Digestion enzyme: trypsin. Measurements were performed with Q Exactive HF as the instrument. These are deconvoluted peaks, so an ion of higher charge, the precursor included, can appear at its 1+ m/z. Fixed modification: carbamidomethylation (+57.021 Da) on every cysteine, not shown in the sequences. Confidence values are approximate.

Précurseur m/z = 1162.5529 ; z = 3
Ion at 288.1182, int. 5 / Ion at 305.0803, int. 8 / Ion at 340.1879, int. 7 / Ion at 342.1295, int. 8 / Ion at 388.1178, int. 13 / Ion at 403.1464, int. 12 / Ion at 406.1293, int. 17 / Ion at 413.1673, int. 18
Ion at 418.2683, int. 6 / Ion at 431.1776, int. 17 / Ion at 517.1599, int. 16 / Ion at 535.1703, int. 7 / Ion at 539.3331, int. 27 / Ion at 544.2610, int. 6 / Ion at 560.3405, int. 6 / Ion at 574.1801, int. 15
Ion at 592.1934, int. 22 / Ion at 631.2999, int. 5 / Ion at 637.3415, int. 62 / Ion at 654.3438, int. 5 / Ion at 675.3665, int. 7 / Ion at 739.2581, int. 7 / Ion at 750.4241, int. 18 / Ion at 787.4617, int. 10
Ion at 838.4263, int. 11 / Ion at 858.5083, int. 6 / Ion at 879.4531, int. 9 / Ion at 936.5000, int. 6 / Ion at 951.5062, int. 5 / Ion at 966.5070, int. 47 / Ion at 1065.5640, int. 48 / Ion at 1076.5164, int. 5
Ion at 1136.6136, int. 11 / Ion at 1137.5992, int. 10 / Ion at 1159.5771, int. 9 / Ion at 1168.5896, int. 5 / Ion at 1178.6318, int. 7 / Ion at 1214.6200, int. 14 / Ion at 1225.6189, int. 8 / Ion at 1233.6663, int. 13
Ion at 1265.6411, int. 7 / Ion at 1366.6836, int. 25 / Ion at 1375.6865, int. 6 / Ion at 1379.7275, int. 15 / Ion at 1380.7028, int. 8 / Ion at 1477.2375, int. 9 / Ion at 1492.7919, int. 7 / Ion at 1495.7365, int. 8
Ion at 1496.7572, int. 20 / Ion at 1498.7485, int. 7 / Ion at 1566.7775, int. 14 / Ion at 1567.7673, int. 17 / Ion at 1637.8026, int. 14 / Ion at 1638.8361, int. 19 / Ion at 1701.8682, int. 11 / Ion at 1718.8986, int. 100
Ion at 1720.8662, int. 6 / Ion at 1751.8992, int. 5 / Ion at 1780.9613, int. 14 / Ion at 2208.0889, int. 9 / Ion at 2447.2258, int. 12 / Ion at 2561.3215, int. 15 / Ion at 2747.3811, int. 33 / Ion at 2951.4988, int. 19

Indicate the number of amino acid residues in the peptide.
Residue count: 31.

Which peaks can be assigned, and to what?
y5 637.3415
y6 +L 750.4241
y7 +E 879.4531
y8 +S 966.5070
y9 +V 1065.5640
y10 +A 1136.6136
y11 +E 1265.6411
y12 +T 1366.6836
y13 +E 1495.7365
y14 +A 1566.7775
y15 +A 1637.8026
y23 2561.3215
y25 +GE 2747.3811
y27 +GF 2951.4988
b2 +(ac)-M(ox)D 305.0803
b3 +T 406.1293
b4 +E 535.1703
b5 +G 592.1934
b6 +F 739.2581
y21-NH3++ 1159.5771
b3-CH4SO 342.1295
b3-H2O 388.1178
b4-H2O 517.1599
b5-H2O 574.1801
internal-TEG 288.1182
internal-ELP 340.1879
internal-DTEG 403.1464
internal-AETE 431.1776
y14 isotope 1567.7673

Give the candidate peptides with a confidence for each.
1. (ac)-M(ox)DTEGFGELLQQAEQLAAETEAVSELPHVER [confident]

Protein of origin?
Nuclear pore complex protein Nup93 (dye, Q7ZU29), residues 1 to 31; number of other genes with the same peptide: 1.

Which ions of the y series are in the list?
y5, y6, y7, y8, y9, y10, y11, y12, y13, y14, y15, y23, y25 and y27.

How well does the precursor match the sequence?
theoretical_mz=1162.5507; error=+1.9 ppm.

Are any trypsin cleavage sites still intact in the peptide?
The peptide contains none.